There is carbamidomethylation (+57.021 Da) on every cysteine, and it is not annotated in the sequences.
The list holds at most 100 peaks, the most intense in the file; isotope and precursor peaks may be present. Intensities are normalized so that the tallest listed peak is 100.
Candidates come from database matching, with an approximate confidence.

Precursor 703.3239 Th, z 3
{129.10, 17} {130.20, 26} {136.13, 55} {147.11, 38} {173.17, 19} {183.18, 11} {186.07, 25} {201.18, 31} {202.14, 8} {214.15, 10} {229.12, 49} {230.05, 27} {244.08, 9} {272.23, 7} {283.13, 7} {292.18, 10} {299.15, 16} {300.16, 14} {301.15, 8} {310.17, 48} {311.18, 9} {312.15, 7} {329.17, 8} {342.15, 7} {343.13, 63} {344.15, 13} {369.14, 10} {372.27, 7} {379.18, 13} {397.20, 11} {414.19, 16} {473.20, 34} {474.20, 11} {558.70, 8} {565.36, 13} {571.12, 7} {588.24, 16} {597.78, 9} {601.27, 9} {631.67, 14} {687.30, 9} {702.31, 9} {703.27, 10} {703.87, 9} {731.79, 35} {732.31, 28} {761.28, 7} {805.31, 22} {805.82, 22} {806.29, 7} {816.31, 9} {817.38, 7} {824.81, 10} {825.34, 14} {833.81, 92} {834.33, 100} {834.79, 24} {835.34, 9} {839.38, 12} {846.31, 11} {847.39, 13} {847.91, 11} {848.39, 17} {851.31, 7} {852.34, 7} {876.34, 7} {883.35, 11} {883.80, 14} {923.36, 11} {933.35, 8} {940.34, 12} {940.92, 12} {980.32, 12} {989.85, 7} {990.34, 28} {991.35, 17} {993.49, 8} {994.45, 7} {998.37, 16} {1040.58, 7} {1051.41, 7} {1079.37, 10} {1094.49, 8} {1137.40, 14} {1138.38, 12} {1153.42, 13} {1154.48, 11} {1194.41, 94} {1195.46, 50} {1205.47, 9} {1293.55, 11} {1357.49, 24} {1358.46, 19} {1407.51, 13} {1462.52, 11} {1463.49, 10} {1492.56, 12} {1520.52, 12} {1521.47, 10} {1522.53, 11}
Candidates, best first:
1) IDNVGFGSGSSRDEVDYYK [99%]
Modifications: none
Elemental formula: C91H134N24O34
Error: +0.2 ppm
Share of listed intensity explained: 36%
Bond coverage: 12 of 18
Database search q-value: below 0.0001
Stretches of unproven order: I1-D2, G7-G9, S10-D13
Fragment matches: y(1)-H2O at 129.10; imm Y at 136.13; y(1) at 147.11; a(2) at 201.18; b(2) at 229.12; y(2)-H2O at 292.18; y(2) at 310.17; b(3) at 343.13; a(4) at 414.19; y(3) at 473.20; y(3) isotope at 474.20; y(4) at 588.24; y(5) at 687.30; y(13)++ at 731.79; b(15)++ at 761.28; y(14)++ at 805.31; y(6) at 816.31; y(15)++ at 834.33; b(9) at 847.39; y(16)++ at 883.35; y(17)++ at 940.34; y(13) at 1462.52; y(13) isotope at 1463.49

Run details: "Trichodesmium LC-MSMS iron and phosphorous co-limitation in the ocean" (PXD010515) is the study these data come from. The sample was prepared from Trichodesmium erythraeum IMS101. Recorded for this sample: strain: IMS101. Digestion protease: trypsin. These spectra were measured on Orbitrap Fusion. Low-resolution MS/MS; allow 0.5 m/z on fragment masses.